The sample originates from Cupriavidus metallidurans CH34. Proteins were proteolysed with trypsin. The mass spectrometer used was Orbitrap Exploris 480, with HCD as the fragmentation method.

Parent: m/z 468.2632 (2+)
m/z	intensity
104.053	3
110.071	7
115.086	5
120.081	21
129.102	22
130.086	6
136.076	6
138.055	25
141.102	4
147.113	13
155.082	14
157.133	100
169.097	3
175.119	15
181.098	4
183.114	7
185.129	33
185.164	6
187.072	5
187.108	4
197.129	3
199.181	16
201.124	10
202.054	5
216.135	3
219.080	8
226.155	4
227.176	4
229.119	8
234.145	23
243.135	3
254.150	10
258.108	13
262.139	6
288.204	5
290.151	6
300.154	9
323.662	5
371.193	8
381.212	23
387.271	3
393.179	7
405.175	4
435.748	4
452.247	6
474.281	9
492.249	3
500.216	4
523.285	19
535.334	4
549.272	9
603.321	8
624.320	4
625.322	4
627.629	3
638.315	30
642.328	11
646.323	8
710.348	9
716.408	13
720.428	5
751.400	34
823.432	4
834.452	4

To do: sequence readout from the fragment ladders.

Taking the precursor at m/z 468.2632 with its charge of 2+, we get a neutral mass of 934.512 Da.

Series: y; read from: C-terminus; start: water plus a proton (19.018):
y1 147.113: +128.095 = K
y2 234.145: +87.032 = S
y3 381.212: +147.067 = F
y4 452.247: +71.035 = A
y5 523.285: +71.038 = A
y6 638.315: +115.030 = D
y7 751.400: +113.085 = L/I
MH+ - last y ion: 184.12 = a gap (could be A + L/I, in either order)

These singly charged ions give only part of the sequence: <184.12>LDAAFSK. Each L may be isoleucine.

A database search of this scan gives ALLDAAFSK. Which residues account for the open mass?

AL weighs 184.121, for the gap of 184.12.
Whole peptide: calculated 934.512 Da, measured 934.512.

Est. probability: 99%
Fragment assignments: 157.133 = a2, 751.400 = y7, 185.129 = b2, 638.315 = y6, 234.145 = y2, 381.212 = y3, 129.102 = y1-H2O, 120.081 = immonium F, 523.285 = y5, 199.181 = internal LL-CO, 258.108 = internal DAA, 147.113 = y1, 201.124 = internal LD-CO, 300.154 = internal LDA, 229.119 = internal LD, 371.193 = internal LDAA, 452.247 = y4, 130.086 = y1-NH3, 290.151 = internal AAF, 187.072 = internal DA, 227.176 = internal LL, 405.175 = internal DAAF, 216.135 = y2-H2O